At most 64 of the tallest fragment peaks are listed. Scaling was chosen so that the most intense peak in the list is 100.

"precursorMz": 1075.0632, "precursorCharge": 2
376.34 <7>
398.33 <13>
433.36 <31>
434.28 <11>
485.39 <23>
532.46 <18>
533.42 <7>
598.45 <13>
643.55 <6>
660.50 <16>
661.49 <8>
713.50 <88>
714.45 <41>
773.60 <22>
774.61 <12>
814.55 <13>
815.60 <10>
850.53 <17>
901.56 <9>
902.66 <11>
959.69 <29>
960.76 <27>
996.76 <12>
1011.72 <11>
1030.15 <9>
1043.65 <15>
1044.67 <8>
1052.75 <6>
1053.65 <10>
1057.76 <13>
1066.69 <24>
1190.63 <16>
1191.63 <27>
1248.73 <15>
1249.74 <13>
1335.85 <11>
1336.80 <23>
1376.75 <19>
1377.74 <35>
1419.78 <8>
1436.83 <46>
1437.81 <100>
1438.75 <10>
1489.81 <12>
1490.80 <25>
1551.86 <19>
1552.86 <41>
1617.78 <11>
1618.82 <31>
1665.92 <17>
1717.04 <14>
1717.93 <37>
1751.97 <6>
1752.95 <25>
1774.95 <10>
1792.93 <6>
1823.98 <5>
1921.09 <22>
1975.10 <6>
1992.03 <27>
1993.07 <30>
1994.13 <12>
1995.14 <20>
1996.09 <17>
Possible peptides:
1. (+229.16)-PASIDTSC(+57.02)EGELQVGK(+229.16) [secure]
Mods: a TMT 6/10/11-plex tag on the N-terminus, carbamidomethylation on C8 and a TMT 6/10/11-plex tag on K16
Chemical formula: C85[13C]8H155N21[15N]2O32S
Theoretical neutral mass: 2148.1138 Da
Mass error: -0.9 ppm
Intensity explained: 47%
Backbone bonds with an ion: 13 of 15
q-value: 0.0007
Precursor neutral mass: 2148.112 Da
Order not shown by the fragments: P1-A2, C8-E9
Peaks accounted for: 376.34 -> y1, 433.36 -> y2, 532.46 -> y3, 660.50 -> y4, 773.60 -> y5, 902.66 -> y6, 959.69 -> y7, 1248.73 -> y9, 1335.85 -> y10, 1436.83 -> y11, 1551.86 -> y12, 1751.97 -> y14, 398.33 -> b2, 485.39 -> b3, 598.45 -> b4, 713.50 -> b5, 814.55 -> b6, 901.56 -> b7, 1190.63 -> b9, 1376.75 -> b11, 1489.81 -> b12, 1617.78 -> b13, 1717.04 -> b14, 643.55 -> y4-NH3, 1419.78 -> y11-NH3, 1043.65 -> b8-H2O, 434.28 -> y2 M+1, 533.42 -> y3 M+1, 661.49 -> y4 M+1, 714.45 -> b5 M+1, 774.61 -> y5 M+1, 1044.67 -> b8-H2O M+1, 1249.74 -> y9 M+1

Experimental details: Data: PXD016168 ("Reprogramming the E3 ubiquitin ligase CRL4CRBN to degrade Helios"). Organism of origin: Homo sapiens. Sample details: run type: fraction series; strain: Jurkat; material: cells; health: T-cell acute lymphoblastic leukemia cell line; time: 4 hours; tmt channels: vehicle (DMSO) x3, ALV1 1 µM, ALV2 1 µM; fraction: 17. The proteins underwent trypsin digestion. Spectra from Orbitrap Fusion Lumos, fragmentation method CID. The fragment scans are low resolution (about ±0.5 m/z).